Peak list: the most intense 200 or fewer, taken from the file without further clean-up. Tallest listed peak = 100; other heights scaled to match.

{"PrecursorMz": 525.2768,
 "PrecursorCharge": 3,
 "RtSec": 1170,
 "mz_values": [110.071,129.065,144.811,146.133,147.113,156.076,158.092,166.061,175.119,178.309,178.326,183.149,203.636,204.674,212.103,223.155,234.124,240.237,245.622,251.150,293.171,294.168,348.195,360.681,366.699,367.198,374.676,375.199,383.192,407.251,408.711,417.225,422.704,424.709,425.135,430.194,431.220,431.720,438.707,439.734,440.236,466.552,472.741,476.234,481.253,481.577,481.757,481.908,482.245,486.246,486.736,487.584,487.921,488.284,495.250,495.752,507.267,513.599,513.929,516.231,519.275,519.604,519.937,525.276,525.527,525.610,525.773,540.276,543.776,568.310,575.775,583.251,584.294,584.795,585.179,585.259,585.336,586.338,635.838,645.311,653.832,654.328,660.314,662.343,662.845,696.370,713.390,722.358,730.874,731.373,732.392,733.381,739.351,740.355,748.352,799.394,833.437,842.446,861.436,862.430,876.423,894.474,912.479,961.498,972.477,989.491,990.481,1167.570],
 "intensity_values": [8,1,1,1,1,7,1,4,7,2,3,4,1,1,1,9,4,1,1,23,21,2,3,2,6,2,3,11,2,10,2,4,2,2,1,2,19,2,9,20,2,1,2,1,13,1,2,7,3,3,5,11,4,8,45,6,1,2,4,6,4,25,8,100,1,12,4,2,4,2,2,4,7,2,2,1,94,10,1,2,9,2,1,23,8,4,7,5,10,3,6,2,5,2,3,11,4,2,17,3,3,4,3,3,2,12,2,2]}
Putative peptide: LHRPGGNEQPIAER
Certainty: 99%
Mods: none; Chemical formula: C66H108N24O21; Precursor error: -2.2 ppm; Matched intensity: 77%; Backbone bonds with an ion: 10 of 13; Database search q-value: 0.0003; Protein match: glutamine--tRNA ligase (FGENESH: predicted gene_3.558, A0A0K3CGC5); Location: 232-245; Observed mass: 1572.809 Da; Residues whose order the peaks leave open: P4-N7
Assignments: y1 175.119, y3 375.199, y4 488.284, y5 585.336, y5(2+) 293.171, y6 713.390, y11 1167.570, y11(2+) 584.294, y12(2+) 662.343, y13(2+) 730.874, y13(3+) 487.584, b2 251.150, b3 407.251, b7 732.392, b7(2+) 366.699, b8 861.436, b8(2+) 431.220, b9 989.491, b9(2+) 495.250, b10(2+) 543.776, b12(2+) 635.838, y1-17 158.092, y5-17 568.310, y6-17 696.370, y6-18(2+) 348.195, y11-17(2+) 575.775, y12-17(2+) 653.832, y13-17(2+) 722.358, b8-17(2+) 422.704, b9-18(2+) 486.246, b9-17(2+) 486.736, a2 223.155, a8 833.437, a9 961.498, precursor-18(3+) 519.275, precursor-17(3+) 519.604, precursor(3+) 525.276, int PGG 212.103, int HR 294.168, int PGGNEQ 583.251, imm. H 110.071, b7(2+) M+1 367.198, b8(2+) M+1 431.720, y13(3+) M+1 487.921, b9(2+) M+1 495.752, precursor-17(3+) M+1 519.937, precursor(3+) M+1 525.610, y11(2+) M+1 584.795, y5 M+1 586.338, y12-17(2+) M+1 654.328, y12(2+) M+1 662.845, y13(2+) M+1 731.373

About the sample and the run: The study covers Yarrowia lipolytica and Rhodotorula toruloides. Conditions of this sample: strain: IFO0880; material: cells; method: label-free data-dependent acquisition, Orbitrap Fusion Lumos. Digestion enzyme: trypsin. Fragment ions were generated by HCD.